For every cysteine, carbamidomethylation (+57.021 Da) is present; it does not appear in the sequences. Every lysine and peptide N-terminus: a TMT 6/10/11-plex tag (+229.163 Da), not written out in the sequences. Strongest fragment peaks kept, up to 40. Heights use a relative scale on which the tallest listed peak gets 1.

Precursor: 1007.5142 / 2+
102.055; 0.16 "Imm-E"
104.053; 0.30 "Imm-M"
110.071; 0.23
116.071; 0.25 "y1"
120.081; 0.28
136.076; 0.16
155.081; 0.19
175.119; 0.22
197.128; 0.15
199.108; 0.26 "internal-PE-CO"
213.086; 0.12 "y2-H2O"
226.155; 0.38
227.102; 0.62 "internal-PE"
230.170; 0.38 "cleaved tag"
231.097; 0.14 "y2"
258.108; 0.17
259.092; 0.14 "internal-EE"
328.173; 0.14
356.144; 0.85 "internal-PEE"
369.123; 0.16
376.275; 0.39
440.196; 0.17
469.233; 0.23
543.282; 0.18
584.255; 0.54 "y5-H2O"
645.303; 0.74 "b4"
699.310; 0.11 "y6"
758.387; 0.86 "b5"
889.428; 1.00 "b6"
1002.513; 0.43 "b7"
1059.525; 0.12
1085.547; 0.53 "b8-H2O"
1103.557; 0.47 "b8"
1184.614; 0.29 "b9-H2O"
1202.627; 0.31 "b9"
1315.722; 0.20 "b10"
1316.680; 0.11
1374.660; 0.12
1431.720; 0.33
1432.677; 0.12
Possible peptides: {"GNEDIMITVIPEEIDP": 0.99}
Modified residues: only the fixed ones
Formula: C85[13C]4H145N18[15N]O31S
Error: -2.0 ppm
Backbone bonds with an ion: 9 of 15
Protein: Serine protease HTRA1 (HTRA1, Q92743)
Protein positions: 465-480
Precursor neutral mass: 2013.014 Da
Order not shown by the fragments: G1-D4, P11-I14

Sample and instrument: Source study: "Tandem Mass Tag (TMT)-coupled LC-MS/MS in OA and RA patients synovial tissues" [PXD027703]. The sample was obtained from Homo sapiens. Experimental condition: run type: fraction series; material: synovial tissue; mixed groups: rheumatoid arthritis pools and osteoarthritis pools; extract: high pH reversed-phase peptide fraction. Digestion: trypsin. The fragmentation method was HCD, and the measurements were made on Q Exactive.